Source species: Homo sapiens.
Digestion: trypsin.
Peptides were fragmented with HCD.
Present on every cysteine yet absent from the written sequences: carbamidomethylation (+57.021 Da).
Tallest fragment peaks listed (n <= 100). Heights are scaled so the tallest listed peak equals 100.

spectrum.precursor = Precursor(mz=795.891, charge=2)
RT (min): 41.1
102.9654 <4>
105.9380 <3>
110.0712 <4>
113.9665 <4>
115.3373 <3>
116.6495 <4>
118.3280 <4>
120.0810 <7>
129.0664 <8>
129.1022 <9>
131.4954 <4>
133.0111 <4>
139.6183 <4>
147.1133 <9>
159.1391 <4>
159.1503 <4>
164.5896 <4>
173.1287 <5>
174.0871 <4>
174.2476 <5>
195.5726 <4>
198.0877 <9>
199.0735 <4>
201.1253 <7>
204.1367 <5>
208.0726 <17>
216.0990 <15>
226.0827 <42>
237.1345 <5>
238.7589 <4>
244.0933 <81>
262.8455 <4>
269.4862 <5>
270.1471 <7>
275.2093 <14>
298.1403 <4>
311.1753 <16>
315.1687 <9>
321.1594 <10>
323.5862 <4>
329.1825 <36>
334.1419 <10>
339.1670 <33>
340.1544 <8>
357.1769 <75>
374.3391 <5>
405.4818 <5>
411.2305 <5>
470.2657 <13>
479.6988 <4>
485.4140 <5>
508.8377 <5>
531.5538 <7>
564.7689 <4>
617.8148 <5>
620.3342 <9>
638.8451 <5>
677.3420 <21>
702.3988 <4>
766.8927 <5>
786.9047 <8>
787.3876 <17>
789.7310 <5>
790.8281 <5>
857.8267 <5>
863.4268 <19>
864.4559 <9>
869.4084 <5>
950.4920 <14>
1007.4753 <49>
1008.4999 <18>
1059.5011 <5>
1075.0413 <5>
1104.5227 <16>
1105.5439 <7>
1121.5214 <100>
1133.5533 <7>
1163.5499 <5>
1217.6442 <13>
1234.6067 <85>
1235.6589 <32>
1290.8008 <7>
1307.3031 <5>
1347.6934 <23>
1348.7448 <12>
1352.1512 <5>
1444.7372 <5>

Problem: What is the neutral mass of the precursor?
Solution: 1589.767 Da, from (m/z − 1.00728) × 2.

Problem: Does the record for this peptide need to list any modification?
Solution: Yes, the peptide bears acetylation on the N-terminus.

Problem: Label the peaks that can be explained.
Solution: 147.1133 -> y1 +K, 275.2093 -> y2 +K, 620.3342 -> y5 +SEE, 677.3420 -> y6 +G, 863.4268 -> y7 +W, 1007.4753 -> y9 +GS, 1121.5214 -> y10 +N, 1234.6067 -> y11 +L, 617.8148 -> y11++, 1347.6934 -> y12 +L, 244.0933 -> b2 +[Acetyl]-NS, 357.1769 -> b3 +L, 470.2657 -> b4 +L, 129.1022 -> y1-H2O, 226.0827 -> b2-H2O, 339.1670 -> b3-H2O, 340.1544 -> b3-NH3, 129.0664 -> a1, 216.0990 -> a2, 329.1825 -> a3, 787.3876 -> precursor-NH3++, 173.1287 -> internal SL-CO, 201.1253 -> internal SL

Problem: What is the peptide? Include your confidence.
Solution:
#1 [Acetyl]-NSLLNGSWGSEEKK (99%)

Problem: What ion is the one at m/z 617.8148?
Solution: What appears at m/z 617.8148 is y11++, namely the last 11 residues (LNGSWGSEEKK), charge 2+.

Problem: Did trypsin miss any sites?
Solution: The count is 1, after K13.

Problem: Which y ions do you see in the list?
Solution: y1, y2, y5, y6, y7, y9, y10, y11 and y12.

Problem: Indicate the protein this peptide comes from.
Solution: Galectin-4 (LGALS4, P56470), residues 249 to 262.